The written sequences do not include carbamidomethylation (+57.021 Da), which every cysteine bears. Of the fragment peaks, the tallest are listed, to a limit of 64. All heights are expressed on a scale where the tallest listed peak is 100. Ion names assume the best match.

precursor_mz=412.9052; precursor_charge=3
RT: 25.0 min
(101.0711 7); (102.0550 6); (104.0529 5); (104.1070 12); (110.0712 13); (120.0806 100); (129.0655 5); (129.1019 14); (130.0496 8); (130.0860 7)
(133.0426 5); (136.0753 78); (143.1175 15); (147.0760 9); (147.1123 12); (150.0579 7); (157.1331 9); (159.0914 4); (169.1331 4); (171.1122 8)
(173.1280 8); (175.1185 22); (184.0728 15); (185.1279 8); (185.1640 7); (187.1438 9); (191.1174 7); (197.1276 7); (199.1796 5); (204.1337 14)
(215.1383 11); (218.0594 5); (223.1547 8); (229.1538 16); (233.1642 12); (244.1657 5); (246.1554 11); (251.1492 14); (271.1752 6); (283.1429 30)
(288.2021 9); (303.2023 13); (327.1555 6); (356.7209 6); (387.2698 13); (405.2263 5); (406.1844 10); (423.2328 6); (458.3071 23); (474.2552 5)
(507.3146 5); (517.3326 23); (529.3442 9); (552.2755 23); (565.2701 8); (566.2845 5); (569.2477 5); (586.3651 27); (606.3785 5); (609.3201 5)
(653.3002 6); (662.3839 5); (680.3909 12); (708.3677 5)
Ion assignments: 175.12 = y1 | 288.20 = y2 | 387.27 = y3 | 458.31 = y4 | 529.34 = y5 | 586.37 = y6 | 251.15 = b2 | 423.23 = b4 | 552.28 = b5 | 708.37 = b7 | 271.18 = y2-NH3 | 405.23 = b4-H2O | 223.15 = a2 | 102.06 = Imm-E | 110.07 = Imm-H
ID: HITAEVGAAVLR
Assignment confidence: very strong
Modified residues: none; Calculated mass: 1235.6986 Da; Measured neutral mass: 1235.694 Da

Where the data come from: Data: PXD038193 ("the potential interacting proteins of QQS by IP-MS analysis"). Taxonomy: Arabidopsis thaliana. Sample details: material: anthers; time: flower stage 12-15; genotype: QQS overexpression (35S:QQS-Flag); extract: anti-FLAG immunoprecipitation. Proteins were proteolysed with trypsin. Instrument = LTQ; fragmentation = HCD.